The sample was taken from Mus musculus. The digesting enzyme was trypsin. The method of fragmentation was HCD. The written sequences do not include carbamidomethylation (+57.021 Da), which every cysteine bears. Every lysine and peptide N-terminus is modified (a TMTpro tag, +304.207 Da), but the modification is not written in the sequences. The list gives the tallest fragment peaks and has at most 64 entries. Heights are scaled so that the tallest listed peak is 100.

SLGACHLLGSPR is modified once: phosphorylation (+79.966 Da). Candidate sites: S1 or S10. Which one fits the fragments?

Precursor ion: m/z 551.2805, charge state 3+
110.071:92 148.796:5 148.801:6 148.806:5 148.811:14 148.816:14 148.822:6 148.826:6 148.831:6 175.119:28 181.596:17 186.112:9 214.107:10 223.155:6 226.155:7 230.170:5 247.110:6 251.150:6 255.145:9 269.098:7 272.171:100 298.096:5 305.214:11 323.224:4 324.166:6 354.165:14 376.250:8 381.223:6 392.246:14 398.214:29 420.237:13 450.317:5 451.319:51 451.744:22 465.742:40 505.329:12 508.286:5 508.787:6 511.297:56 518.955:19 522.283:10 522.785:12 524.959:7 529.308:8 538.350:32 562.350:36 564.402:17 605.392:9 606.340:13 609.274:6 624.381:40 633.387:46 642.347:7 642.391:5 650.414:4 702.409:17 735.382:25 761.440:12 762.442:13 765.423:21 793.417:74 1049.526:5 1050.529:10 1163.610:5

The observation of b6^2 at 465.742, b4 at 633.387 and b5 at 793.417 is consistent with S10 and inconsistent with S1. The site is S10: SLGACHLLGS[Phospho]PR.

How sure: 99%
Assignments: 175.119 = y1, 272.171 = y2, 609.274 = y5, 392.246 = b1, 505.329 = b2, 562.350 = b3, 633.387 = b4, 793.417 = b5, 465.742 = b6^2, 522.283 = b7^2, 255.145 = y2-17, 398.214 = y4-98, 511.297 = y5-98, 624.381 = y6-98, 761.440 = y7-98, 381.223 = y7-98^2, 1049.526 = y10-98, 605.392 = a4, 765.423 = a5, 223.155 = int HL-28, 251.150 = int HL, 298.096 = int CH, 110.071 = imm. H, 305.214 = whole tag, 522.785 = b7^2 M+1